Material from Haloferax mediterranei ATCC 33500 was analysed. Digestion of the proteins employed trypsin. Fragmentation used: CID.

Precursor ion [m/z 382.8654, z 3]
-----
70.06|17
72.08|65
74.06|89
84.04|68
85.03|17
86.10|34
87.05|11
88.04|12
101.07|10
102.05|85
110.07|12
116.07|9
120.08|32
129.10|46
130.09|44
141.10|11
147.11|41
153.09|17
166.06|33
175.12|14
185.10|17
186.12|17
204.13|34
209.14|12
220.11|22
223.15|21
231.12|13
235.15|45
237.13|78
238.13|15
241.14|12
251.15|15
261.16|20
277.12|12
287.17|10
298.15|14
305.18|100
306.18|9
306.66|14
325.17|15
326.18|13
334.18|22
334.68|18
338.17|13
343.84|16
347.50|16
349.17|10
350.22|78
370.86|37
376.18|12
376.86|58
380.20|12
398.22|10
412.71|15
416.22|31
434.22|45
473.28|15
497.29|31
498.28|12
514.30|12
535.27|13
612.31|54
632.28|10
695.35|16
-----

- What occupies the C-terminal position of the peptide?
  Residue: lysine (K).

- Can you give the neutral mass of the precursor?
  It is 1145.574 Da, since (m/z − 1.00728) × 3 gives that value.

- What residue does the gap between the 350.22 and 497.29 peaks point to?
  Subtraction gives 147.07, which matches the residue mass of phenylalanine (F) (147.07).

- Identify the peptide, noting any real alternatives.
  VHLFDTETGK (high)

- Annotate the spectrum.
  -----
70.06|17 ?
72.08|65 imm(V)
74.06|89 y1(2+)
84.04|68 imm(E-18)
85.03|17 ?
86.10|34 imm(L/I)
87.05|11 ?
88.04|12 ?
101.07|10 ?
102.05|85 imm(E)
110.07|12 imm(H)
116.07|9 ?
120.08|32 imm(F)
129.10|46 y1-18
130.09|44 y1-17
141.10|11 ?
147.11|41 y1
153.09|17 y3(2+)
166.06|33 ?
175.12|14 ?
185.10|17 ?
186.12|17 ?
204.13|34 y2
209.14|12 a2
220.11|22 ?
223.15|21 ?
231.12|13 ?
235.15|45 ?
237.13|78 b2
238.13|15 ?
241.14|12 ?
251.15|15 internal-HL
261.16|20 internal-LF
277.12|12 ?
287.17|10 y3-18
298.15|14 ?
305.18|100 y3
306.18|9 ?
306.66|14 b5(2+)
325.17|15 ?
326.18|13 ?
334.18|22 ?
334.68|18 ?
338.17|13 ?
343.84|16 ?
347.50|16 ?
349.17|10 ?
350.22|78 b3
370.86|37 ?
376.18|12 internal-LFD
376.86|58 prec-18(3+)
380.20|12 ?
398.22|10 internal-HLF
412.71|15 ?
416.22|31 y4-18
434.22|45 y4
473.28|15 ?
497.29|31 b4
498.28|12 ?
514.30|12 ?
535.27|13 y5
612.31|54 b5
632.28|10 y6-18
695.35|16 b6-18
-----

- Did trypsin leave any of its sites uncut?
  No site was missed.

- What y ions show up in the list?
  y1, y2, y3, y4 and y5.

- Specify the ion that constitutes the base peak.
  The peak at m/z 305.18 comes from y3, that is, the last 3 residues (TGK), charge 1+.

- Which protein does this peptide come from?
  ABC-type D-xylose/L-arabinose transporter (malK, I3R823), residues 362 to 371.